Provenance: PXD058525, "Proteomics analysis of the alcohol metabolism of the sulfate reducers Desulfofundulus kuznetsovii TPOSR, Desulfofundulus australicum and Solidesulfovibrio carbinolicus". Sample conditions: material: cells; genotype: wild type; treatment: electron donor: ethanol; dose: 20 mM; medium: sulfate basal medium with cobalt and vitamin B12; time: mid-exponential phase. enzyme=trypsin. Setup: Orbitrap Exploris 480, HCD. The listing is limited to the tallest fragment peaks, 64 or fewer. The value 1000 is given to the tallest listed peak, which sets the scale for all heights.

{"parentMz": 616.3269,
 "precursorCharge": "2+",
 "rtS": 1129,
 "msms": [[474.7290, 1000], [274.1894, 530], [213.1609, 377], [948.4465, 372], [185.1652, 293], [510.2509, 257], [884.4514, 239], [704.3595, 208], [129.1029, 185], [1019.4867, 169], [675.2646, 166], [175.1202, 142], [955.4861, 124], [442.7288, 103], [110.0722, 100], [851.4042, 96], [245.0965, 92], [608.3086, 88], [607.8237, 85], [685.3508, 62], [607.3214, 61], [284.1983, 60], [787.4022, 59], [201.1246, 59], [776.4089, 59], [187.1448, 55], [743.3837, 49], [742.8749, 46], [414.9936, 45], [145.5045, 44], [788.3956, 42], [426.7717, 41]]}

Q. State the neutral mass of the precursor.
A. That works out to 1230.639 Da: (m/z − 1.00728) × 2.

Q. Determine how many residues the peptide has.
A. The peptide has 11 residues.

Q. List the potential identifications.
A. LVAPM(+15.99)SVEDVR
Certainty: 0.99
Competing matches: n/a

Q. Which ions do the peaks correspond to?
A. 175.1202 [y1]; 274.1894 [y2]; 704.3595 [y6]; 851.4042 [y7]; 948.4465 [y8]; 474.7290 [y8²⁺]; 1019.4867 [y9]; 510.2509 [y9²⁺]; 213.1609 [b2]; 284.1983 [b3]; 787.4022 [y7-CH4SO]; 884.4514 [y8-CH4SO]; 442.7288 [y8-CH4SO²⁺]; 955.4861 [y9-CH4SO]; 185.1652 [a2]; 607.3214 [p-H2O²⁺]; 245.0965 [int(PM(+15.99))]; 675.2646 [int(PM(+15.99)SVED)]; 607.8237 [p-H2O²⁺ iso1]

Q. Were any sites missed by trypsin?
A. No site was missed.

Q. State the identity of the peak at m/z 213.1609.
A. The peak at m/z 213.1609 is the ion b2, which here means the first 2 residues (LV), charge 1+.

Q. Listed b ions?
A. b2 and b3.